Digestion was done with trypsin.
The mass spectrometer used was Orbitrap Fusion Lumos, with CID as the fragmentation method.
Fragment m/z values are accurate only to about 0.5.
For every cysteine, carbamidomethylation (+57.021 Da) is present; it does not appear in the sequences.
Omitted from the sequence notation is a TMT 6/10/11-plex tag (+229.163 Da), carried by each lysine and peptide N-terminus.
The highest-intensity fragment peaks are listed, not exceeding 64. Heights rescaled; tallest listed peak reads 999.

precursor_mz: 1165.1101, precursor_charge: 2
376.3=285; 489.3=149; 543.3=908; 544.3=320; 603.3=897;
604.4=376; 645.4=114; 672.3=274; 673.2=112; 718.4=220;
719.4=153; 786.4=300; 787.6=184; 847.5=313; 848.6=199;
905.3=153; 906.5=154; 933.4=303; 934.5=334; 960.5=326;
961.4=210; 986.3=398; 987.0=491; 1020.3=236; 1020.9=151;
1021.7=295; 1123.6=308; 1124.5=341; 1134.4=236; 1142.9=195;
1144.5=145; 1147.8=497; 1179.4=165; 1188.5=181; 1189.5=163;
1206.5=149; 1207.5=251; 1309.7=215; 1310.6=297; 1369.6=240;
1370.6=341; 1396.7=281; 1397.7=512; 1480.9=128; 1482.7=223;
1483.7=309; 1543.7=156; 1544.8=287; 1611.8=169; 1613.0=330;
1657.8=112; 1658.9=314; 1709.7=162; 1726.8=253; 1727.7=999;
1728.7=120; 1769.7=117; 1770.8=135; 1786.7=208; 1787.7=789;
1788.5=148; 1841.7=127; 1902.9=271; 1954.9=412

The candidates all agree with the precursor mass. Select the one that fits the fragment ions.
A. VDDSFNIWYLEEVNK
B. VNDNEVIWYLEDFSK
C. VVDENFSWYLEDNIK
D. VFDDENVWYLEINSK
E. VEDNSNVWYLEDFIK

C, i.e. VVDENFSWYLEDNIK.

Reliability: firm
Peaks accounted for:
y(1) +K 376.3
y(2) +I 489.3
y(3) +N 603.3
y(4) +D 718.4
y(5) +E 847.5
y(6) +L 960.5
y(7) +Y 1123.6
y(8) +W 1309.7
y(9) +S 1396.7
y(10) +F 1543.7
y(11) +N 1657.8
y(12) +E 1786.7
b(3) +VVD 543.3
b(4) +E 672.3
b(5) +N 786.4
b(6) +F 933.4
b(8) +SW 1206.5
b(9) +Y 1369.6
b(10) +L 1482.7
b(11) +E 1611.8
b(12) +D 1726.8
y(12)-NH3 1769.7
b(8)-H2O 1188.5
b(12)-NH3 1709.7
b(3) iso1 544.3
y(3) iso1 604.4
b(4) iso1 673.2
b(5) iso1 787.6
y(5) iso1 848.6
y(6) iso1 961.4
y(12)-NH3 iso1 1770.8